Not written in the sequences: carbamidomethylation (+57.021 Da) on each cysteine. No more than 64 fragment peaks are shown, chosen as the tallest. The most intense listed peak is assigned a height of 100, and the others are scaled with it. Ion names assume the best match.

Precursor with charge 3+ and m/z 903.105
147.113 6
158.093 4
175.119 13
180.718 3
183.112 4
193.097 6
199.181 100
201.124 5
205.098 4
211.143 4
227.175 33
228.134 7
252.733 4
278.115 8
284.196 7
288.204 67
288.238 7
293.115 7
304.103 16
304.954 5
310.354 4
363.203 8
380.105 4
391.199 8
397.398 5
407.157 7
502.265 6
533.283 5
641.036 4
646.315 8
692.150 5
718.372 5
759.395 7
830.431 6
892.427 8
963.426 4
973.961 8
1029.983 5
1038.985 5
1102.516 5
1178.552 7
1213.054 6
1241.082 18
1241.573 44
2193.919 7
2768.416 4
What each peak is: 158.093 -> y1-NH3 | 175.119 -> y1 | 199.181 -> a2 | 227.175 -> b2 | 228.134 -> internal-LN | 278.115 -> internal-GGY | 284.196 -> b3 | 288.204 -> y2 | 293.115 -> internal-YE | 391.199 -> internal-LGGY | 407.157 -> internal-GGYE | 646.315 -> y5 | 759.395 -> y6 | 830.431 -> y7 | 892.427 -> y15++ | 973.961 -> y16++ | 1102.516 -> y18++ | 1241.082 -> y21++ | 1241.573 -> y21++ isotope
Possible sequences:
- LLGGYEQYGYEGRDYLALNEDLR (low, 60%)
- LLGGYEQYGYEGRDYIALNEDLR (very low, 30%)
The I/L forms fit the peaks equally well.
Precursor neutral mass: 2706.293 Da

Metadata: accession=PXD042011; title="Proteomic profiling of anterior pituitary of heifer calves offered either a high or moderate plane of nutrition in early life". Material from Bos taurus was analysed. Conditions of this sample: material: anterior pituitary; time: 21 weeks of age. Protein digestion was performed with trypsin. Spectra were acquired by HCD fragmentation; the instrument was Q Exactive HF.